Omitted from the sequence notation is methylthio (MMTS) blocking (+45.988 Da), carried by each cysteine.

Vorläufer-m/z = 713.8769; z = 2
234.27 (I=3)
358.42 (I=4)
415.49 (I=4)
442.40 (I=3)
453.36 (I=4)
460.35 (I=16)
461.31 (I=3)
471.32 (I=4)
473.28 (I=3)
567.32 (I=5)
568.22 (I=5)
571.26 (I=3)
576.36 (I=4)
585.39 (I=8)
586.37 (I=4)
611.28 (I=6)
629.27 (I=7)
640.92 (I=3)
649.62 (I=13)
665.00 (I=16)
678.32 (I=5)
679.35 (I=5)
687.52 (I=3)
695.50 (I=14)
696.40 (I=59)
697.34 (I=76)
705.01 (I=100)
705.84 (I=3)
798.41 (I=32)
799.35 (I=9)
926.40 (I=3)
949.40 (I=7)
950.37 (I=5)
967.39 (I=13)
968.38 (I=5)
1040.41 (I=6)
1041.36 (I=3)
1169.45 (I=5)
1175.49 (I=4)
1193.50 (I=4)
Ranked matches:
#1 EKENKPIQPESK, very high
PTMs: none
Chemical formula: C61H103N17O22
Calculated monoisotopic mass: 1425.7464 Da
Precursor mass error: -5.0 ppm
Backbone bonds with an ion: 7 of 11
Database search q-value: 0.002
Annotation:
234.27 y2 +SK
460.35 y4 +PE
798.41 y7 +PIQ
926.40 y8 +K
1040.41 y9 +N
1169.45 y10 +E
585.39 y10²⁺
649.62 y11²⁺ +K
629.27 b5
967.39 b8 +PIQ
1193.50 b10 +PE
571.26 y5-NH3
611.28 b5-H2O
949.40 b8-H2O
1175.49 b10-H2O
473.28 a4
705.01 precursor-H2O²⁺
461.31 y4 iso1
799.35 y7 iso1
968.38 b8 iso1
1041.36 y9 iso1

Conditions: Derived from Bemisia tabaci. Sample conditions: material: whole adult insects; medium: cotton seedlings. Proteins were digested with trypsin. The instrument was LTQ Orbitrap Velos. Low-resolution MS/MS; allow 0.5 m/z on fragment masses.